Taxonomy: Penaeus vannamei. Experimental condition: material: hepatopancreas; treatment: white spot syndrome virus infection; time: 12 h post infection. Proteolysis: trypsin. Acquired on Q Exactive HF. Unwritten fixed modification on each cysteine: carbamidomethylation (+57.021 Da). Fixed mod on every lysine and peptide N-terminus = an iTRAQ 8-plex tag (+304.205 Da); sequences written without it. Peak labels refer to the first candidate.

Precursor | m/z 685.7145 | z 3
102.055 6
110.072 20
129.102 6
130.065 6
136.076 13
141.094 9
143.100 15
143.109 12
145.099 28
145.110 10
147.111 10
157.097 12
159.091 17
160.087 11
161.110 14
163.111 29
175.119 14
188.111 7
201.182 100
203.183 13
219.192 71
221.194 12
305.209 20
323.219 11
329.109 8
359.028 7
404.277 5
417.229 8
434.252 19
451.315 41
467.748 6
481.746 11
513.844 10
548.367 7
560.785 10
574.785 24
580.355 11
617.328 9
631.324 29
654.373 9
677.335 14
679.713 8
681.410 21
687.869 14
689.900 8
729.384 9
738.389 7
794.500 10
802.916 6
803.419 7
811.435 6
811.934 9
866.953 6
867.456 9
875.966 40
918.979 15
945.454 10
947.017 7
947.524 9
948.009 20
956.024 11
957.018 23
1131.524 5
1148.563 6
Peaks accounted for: 451.32 [y1 +K] | 580.36 [y2 +E] | 681.41 [y3 +T] | 794.50 [y4 +L] | 689.90 [y8++] | 811.44 [y10++ +QD] | 434.25 [b1 +E] | 677.34 [b3 +QD] | 417.23 [b4++ +R] | 481.75 [b5++ +E] | 1148.56 [b6 +W] | 574.79 [b6++] | 631.32 [b7++ +L] | 687.87 [b8++ +L] | 738.39 [b9++ +T] | 802.92 [b10++ +E] | 945.45 [b5-NH3] | 1131.52 [b6-NH3] | 729.38 [b9-H2O++] | 679.71 [parent-H2O+++] | 102.06 [Imm-E] | 159.09 [Imm-W] | 803.42 [b10++ 13C] | 811.93 [y10++ 13C]
Possible peptides: {"EQDREWLLTEK": 0.99}
Monoisotopic mass: 2054.1258 Da; Intensity explained: 32%; Bonds covered: 9 of 10; Source protein: Reticulocalbin-3 (C7M84_021623, A0A3R7MFV7); Protein positions: 235-245; Species: Penaeus vannamei; Precursor neutral mass: 2054.122 Da; Order not shown by the fragments: Q2-D3